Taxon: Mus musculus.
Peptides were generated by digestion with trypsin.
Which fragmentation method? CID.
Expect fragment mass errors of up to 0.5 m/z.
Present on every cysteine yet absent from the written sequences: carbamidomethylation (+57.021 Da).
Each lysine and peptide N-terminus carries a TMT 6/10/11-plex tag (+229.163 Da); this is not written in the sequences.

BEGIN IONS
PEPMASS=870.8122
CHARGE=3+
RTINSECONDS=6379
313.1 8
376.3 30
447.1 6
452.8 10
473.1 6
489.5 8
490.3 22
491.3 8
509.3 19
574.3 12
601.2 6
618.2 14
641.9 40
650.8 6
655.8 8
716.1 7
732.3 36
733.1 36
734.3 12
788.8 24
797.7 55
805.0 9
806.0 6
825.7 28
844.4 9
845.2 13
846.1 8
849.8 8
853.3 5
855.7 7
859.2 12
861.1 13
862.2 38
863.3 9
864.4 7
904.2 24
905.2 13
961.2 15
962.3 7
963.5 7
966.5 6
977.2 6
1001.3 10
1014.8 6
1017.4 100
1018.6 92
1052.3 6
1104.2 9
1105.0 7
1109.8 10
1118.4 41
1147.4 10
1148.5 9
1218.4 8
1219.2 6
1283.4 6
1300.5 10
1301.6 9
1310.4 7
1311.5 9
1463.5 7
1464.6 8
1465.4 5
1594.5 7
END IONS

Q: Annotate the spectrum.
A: 376.3: y1 +K, 490.3: y2 +N, 618.2: y3 +Q, 862.2: y5 +ED, 961.2: y6 +V, 1147.4: y7 +W, 574.3: y7++, 1310.4: y8 +Y, 655.8: y8++, 797.7: y11++ +PSV, 977.2: y14++ +FVI, 805.0: b5, 904.2: b6 +V, 452.8: b6++, 1017.4: b7 +I, 509.3: b7++, 1300.5: b10 +PSV, 650.8: b10++, 1463.5: b11 +Y, 732.3: b11++, 825.7: b12++ +W, 1118.4: b17++, 473.1: y2-NH3, 716.1: y4-NH3, 641.9: b10-H2O++, 788.8: y11-NH3++ or y11-H2O++, 491.3: y2 13C, 806.0: b5 13C, 863.3: y5 13C, 905.2: b6 13C, 962.3: y6 13C, 1148.5: y7 13C, 1301.6: b10 13C

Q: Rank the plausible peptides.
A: VISEFVIPSVYWVEDQNK
Probability correct: 99%
Close rivals: nothing close

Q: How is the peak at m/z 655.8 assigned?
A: The peak at m/z 655.8 is the ion y8++, which here means the last 8 residues (YWVEDQNK), charge 2+.